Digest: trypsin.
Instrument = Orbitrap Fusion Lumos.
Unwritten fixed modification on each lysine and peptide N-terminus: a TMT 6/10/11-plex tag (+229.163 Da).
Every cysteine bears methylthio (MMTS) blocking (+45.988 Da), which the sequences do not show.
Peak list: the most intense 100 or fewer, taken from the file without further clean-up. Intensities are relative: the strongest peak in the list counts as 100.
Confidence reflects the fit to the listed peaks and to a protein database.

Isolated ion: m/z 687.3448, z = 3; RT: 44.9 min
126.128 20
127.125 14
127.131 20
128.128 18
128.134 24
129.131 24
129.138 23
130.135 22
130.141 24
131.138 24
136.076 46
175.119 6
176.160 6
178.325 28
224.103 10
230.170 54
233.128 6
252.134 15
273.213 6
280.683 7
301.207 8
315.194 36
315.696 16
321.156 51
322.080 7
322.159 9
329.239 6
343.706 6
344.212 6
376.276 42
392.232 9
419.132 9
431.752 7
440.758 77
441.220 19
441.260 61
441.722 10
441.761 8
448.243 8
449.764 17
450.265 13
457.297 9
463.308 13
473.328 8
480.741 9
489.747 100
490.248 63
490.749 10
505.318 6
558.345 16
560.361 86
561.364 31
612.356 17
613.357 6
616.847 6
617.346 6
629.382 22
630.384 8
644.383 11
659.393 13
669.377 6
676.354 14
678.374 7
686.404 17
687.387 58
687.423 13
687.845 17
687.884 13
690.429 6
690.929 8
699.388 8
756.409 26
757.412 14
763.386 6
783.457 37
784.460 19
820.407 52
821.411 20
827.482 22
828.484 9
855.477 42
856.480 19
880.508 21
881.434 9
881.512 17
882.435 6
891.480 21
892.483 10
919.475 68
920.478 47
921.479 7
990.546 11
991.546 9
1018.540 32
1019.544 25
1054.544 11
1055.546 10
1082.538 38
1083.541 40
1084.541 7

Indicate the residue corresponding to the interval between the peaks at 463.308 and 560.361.
The step is 97.053; proline (P) has residue mass 97.053 and matches it.

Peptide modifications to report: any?
Yes. Modification entry: oxidation on M2 and phosphorylation on S12.

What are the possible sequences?
AM(+15.99)LDSGVYPPGS(+79.97)PSK
Est. probability: 99%

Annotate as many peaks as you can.
376.276 (y1+), 463.308 (y2+), 560.361 (y3+), 280.683 (y3++), 881.434 (y6+), 441.220 (y6++), 489.747 (y7++), 301.207 (b1+), 448.243 (b2+), 676.354 (b4+), 763.386 (b5+), 820.407 (b6+), 919.475 (b7+), 1082.538 (b8+), 629.382 (y4-H3PO4+), 315.194 (y4-H3PO4++), 343.706 (y5-H3PO4++), 783.457 (y6-H3PO4+), 392.232 (y6-H3PO4++), 880.508 (y7-H3PO4+), 440.758 (y7-H3PO4++), 480.741 (y7-H2O++), 612.356 (b4-CH4SO+), 699.388 (b5-CH4SO+), 756.409 (b6-CH4SO+), 855.477 (b7-CH4SO+), 1018.540 (b8-CH4SO+), 273.213 (a1+), 891.480 (a7+), 1054.544 (a8+), 252.134 (int(PPG)), 322.080 (int(PGS(+79.97))), 419.132 (int(PPGS(+79.97))), 136.076 (Y immonium), 230.170 (cleaved tag), 126.128 (reporter), 127.125 (reporter), 127.131 (reporter), 128.128 (reporter), 128.134 (reporter), 129.131 (reporter), 129.138 (reporter), 130.135 (reporter), 130.141 (reporter), 131.138 (reporter), 315.696 (y4-H3PO4++ 13C), 441.260 (y7-H3PO4++ 13C), 441.722 (y6++ 13C), 441.761 (y7-H3PO4++ 13C2), 490.248 (y7++ 13C), 490.749 (y7++ 13C2), 561.364 (y3+ 13C), 613.357 (b4-CH4SO+ 13C), 630.384 (y4-H3PO4+ 13C), 757.412 (b6-CH4SO+ 13C), 784.460 (y6-H3PO4+ 13C), 821.411 (b6+ 13C), 856.480 (b7-CH4SO+ 13C), 881.512 (y7-H3PO4+ 13C), 882.435 (y6+ 13C), 892.483 (a7+ 13C), 920.478 (b7+ 13C), 921.479 (b7+ 13C2), 1019.544 (b8-CH4SO+ 13C), 1055.546 (a8+ 13C), 1083.541 (b8+ 13C), 1084.541 (b8+ 13C2)

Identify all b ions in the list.
b1, b2, b4, b5, b6, b7 and b8.